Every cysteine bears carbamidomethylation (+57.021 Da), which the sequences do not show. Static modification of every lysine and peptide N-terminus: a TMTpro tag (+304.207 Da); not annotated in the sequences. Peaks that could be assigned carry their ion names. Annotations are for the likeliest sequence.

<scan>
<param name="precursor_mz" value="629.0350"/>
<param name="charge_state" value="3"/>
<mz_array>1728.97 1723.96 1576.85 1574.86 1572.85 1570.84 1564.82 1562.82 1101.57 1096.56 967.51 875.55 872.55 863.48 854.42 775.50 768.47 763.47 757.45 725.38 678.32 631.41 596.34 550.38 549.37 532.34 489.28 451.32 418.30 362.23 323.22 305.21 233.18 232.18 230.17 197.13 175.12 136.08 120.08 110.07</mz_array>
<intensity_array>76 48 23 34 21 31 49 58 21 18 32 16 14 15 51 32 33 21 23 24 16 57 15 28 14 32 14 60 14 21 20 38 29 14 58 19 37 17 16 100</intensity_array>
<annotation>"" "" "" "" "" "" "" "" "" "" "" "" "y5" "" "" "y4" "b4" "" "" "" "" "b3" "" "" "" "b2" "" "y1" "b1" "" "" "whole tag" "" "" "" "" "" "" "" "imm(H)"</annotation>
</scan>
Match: LNVHMNPPQVK
Match confidence: 0.99
Competing matches: none found
Modified residues: only the fixed ones | Calculated mass: 1884.0901 Da | Error: -3.7 ppm | Bond coverage: 7 of 10 | Precursor neutral mass: 1884.083 Da | Residues the ladder does not order: M5-N6, P8-V10

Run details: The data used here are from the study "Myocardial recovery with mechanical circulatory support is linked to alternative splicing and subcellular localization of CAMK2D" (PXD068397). The sample originates from Homo sapiens. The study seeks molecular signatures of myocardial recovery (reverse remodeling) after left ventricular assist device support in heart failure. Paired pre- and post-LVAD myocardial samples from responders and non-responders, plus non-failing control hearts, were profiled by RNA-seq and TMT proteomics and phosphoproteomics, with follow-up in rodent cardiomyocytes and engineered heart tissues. Enzymatic digestion was performed using trypsin. The experiment used Q Exactive HF-X as its mass spectrometer. Fragment peaks have been charge-reduced to 1+ wherever their charge could be determined.